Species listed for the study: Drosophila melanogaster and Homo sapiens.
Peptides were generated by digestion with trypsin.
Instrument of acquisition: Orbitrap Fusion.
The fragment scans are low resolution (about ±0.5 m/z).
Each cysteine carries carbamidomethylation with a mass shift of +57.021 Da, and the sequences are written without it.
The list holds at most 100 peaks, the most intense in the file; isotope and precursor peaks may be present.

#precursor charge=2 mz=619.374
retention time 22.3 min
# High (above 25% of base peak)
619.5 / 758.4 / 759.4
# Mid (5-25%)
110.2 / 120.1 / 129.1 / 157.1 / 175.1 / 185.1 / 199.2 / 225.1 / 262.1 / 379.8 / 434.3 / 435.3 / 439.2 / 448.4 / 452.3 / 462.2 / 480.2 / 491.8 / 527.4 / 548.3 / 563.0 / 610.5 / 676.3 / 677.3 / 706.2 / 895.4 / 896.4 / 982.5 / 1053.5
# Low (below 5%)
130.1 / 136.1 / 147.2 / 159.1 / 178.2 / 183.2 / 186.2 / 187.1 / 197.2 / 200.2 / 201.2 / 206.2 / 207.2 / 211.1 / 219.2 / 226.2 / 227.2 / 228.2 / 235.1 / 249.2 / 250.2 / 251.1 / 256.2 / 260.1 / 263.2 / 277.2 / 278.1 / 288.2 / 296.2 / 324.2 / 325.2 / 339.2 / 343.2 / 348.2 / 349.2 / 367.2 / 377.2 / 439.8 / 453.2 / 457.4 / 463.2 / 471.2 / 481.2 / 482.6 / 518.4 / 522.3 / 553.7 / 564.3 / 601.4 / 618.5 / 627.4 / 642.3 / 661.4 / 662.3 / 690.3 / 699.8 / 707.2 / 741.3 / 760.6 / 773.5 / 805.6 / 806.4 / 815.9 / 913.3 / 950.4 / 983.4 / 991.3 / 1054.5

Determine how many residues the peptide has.
Peptide length = 11 residues.

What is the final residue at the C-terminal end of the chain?
Arginine [R].

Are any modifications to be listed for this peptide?
Modifications to report: none.

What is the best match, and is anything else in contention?
LAASHPLLFLR
Reliability: 99%

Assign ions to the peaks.
120.1 = F immonium | 157.1 = a2 or y1-H2O | 175.1 = y1 | 185.1 = b2 | 256.2 = b3 | 288.2 = y2 | 325.2 = b4-H2O | 343.2 = b4 | 435.3 = y3 | 448.4 = y7^2 | 452.3 = a5 | 462.2 = b5-H2O | 463.2 = b5-H2O iso1 | 480.2 = b5 | 481.2 = b5 iso1 | 527.4 = y9^2 | 548.3 = y4 | 563.0 = y10^2 | 610.5 = p-H2O^2 | 661.4 = y5 | 690.3 = b7 | 758.4 = y6 | 759.4 = y6 iso1 | 895.4 = y7 | 896.4 = y7 iso1 | 950.4 = b9 | 982.5 = y8 | 983.4 = y8 iso1 | 1053.5 = y9 | 1054.5 = y9 iso1

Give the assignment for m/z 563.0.
m/z 563.0 is y10^2: the last 10 residues (AASHPLLFLR), charge 2+.

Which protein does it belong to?
Integrator complex subunit 1 (IntS1, Q9W1C5, Drosophila melanogaster), residues 1691 to 1701.

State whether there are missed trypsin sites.
None were missed.

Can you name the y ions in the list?
y1, y2, y3, y4, y5, y6, y7, y8, y9 and y10.